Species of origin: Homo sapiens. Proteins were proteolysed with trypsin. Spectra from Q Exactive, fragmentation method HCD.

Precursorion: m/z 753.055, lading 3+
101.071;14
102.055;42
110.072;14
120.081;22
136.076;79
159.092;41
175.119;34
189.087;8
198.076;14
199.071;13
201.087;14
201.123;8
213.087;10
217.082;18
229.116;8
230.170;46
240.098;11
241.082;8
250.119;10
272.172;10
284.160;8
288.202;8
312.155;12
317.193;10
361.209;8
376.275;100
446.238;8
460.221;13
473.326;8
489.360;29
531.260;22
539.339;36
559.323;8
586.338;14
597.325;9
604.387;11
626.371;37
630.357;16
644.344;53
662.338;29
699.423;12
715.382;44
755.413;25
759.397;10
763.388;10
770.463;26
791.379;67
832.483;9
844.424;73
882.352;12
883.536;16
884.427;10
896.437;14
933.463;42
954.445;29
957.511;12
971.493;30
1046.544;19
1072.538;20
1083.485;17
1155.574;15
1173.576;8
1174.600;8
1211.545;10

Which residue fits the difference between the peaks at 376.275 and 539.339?
Delta = 163.064; match: tyrosine (Y) (residue mass 163.063).

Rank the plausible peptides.
[+229.1629]-DDAIAELDTLSEESYK[+229.1629]
ID confidence: 99%

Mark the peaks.
376.275 y1, 539.339 y2, 626.371 y3, 755.413 y4, 971.493 y6, 460.221 b2, 531.260 b3, 644.344 b4, 715.382 b5, 844.424 b6, 957.511 b7, 1072.538 b8, 1173.576 b9, 1155.574 b9-H2O, 189.087 internal-DT-CO, 199.071 internal-DT-H2O, 201.087 internal-AE, 201.123 internal-LS, 217.082 internal-DT, 229.116 internal-LD, 102.055 imm E, 136.076 imm Y, 230.170 cleaved tag